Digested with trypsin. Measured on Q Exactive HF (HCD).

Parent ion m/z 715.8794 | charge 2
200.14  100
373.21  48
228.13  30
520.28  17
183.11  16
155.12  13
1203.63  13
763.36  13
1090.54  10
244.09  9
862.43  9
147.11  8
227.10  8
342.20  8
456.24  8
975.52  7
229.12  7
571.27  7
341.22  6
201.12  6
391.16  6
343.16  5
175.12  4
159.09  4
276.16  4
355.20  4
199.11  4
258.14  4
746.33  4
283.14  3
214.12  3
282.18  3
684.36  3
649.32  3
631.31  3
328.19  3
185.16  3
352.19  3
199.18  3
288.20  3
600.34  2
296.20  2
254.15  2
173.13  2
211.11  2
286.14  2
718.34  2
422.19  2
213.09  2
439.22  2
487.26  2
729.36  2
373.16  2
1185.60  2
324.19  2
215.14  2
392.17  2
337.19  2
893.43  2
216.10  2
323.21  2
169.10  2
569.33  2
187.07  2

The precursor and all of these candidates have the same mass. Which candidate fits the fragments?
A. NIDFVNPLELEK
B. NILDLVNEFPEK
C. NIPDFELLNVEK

B, which is NILDLVNEFPEK. Matched b and y fragment ions: 5 for A, 14 for B and 4 for C.

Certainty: 0.99
What each peak is:
y1: 147.11
y2: 276.16
y3: 373.21
y4: 520.28
y5: 649.32
y6: 763.36
y7: 862.43
y8: 975.52
y9: 1090.54
y10: 1203.63
b2: 228.13
b3: 341.22
b4: 456.24
b5: 569.33
y2-H2O: 258.14
y3-H2O: 355.20
y5-H2O: 631.31
y6-NH3: 746.33
b2-NH3: 211.11
b3-H2O: 323.21
b3-NH3: 324.19
b4-NH3: 439.22
a2: 200.14
PE-CO internal: 199.11
LD-CO internal: 201.12
VN internal: 214.12
NE-CO internal: 216.10
PE internal: 227.10
LD internal: 229.12
NE internal: 244.09
DLV internal: 328.19
ILD internal: 342.20
VNE internal: 343.16
NEF internal: 391.16